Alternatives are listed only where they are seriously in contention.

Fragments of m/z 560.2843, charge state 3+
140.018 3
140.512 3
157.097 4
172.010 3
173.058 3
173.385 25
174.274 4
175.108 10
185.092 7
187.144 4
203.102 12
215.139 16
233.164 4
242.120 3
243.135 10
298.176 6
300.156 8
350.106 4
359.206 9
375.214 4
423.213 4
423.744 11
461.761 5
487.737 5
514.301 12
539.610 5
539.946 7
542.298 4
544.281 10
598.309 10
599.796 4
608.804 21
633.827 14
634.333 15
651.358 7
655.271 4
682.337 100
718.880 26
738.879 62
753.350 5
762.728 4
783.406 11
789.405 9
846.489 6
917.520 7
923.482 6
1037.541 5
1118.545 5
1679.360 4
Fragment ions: 359.206 y3 +SPR; 423.213 y8++; 487.737 y9++ +E; 544.281 y10++ +L; 608.804 y11++ +E; 682.337 y12++ +F; 738.879 y13++ +I; 789.405 y14++ +T; 203.102 b2 +TT; 599.796 y11-H2O++; 185.092 b2-H2O; 298.176 b3-H2O; 175.108 a2; 173.058 internal GD; 187.144 internal TI-CO; 215.139 internal TI; 243.135 internal EL
Possible sequences:
#1 TTIFELEASRGDSPR [confident, 99%]
Modifications: none
Calculated monoisotopic mass: 1677.8322 Da
Mass error: -0.7 ppm
Explained intensity: 55%
Bonds covered: 8 of 14
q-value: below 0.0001
From protein: Redox sensor histidine kinase response regulator DevS (devS, A0A0D8FXT4)
Order not fixed by the main ion series: A8-D12, S13-R15

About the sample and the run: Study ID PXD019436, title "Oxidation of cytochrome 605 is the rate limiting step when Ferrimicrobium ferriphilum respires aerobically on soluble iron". The sample comes from Ferrimicrobium acidiphilum DSM 19497. Sample details: strain: DSM 19497; material: cells. The protein sample was treated with trypsin for digestion. Note that the data were acquired on Orbitrap Fusion with HCD fragmentation.